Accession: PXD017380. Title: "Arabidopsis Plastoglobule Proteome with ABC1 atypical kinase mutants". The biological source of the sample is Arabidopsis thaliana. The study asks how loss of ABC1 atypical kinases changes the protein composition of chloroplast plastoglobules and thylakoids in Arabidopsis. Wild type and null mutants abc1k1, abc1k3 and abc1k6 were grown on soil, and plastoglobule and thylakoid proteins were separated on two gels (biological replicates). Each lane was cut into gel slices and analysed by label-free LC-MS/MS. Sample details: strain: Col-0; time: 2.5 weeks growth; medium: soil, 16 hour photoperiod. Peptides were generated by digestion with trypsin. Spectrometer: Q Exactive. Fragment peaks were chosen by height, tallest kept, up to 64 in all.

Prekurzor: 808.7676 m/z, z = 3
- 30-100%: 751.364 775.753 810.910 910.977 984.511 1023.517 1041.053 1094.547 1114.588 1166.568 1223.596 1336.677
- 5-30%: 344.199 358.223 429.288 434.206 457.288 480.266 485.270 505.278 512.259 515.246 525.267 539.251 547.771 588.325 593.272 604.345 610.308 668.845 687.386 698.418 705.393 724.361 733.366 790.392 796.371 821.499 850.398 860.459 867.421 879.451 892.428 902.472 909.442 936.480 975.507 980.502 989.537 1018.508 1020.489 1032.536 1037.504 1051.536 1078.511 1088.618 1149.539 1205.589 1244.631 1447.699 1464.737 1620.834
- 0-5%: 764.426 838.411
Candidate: VPFLFTVKQLEASGRPESFSGK, 90%
Theoretical neutral mass: 2423.2849 Da; Precursor error: -1.6 ppm; Intensity explained: 44%; Backbone bonds with an ion: 9 of 21; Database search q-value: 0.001; Protein match: 33 kDa subunit of oxygen evolving system of photosystem II (AN1_LOCUS15441, A0A654FGK8); Taxon: Arabidopsis thaliana; Measured neutral mass: 2423.281 Da; Stretches of unproven order: V1-P2, K8-A12, S13-R15, P16-E17, S18-K22
Peak annotations: 344.199 -> b3 | 429.288 -> a4 | 457.288 -> b4 | 505.278 -> internal-PFLF | 525.267 -> y5 | 604.345 -> b5 | 687.386 -> b12(2+) | 705.393 -> b6 | 751.364 -> y7 | 810.910 -> y15(2+) | 860.459 -> y16(2+) | 902.472 -> y17-NH3(2+) | 910.977 -> y17(2+) | 975.507 -> y18-H2O(2+) | 984.511 -> y18(2+) | 1032.536 -> y19-NH3(2+) | 1041.053 -> y19(2+) | 1051.536 -> y10 | 1114.588 -> y20(2+) | 1620.834 -> y15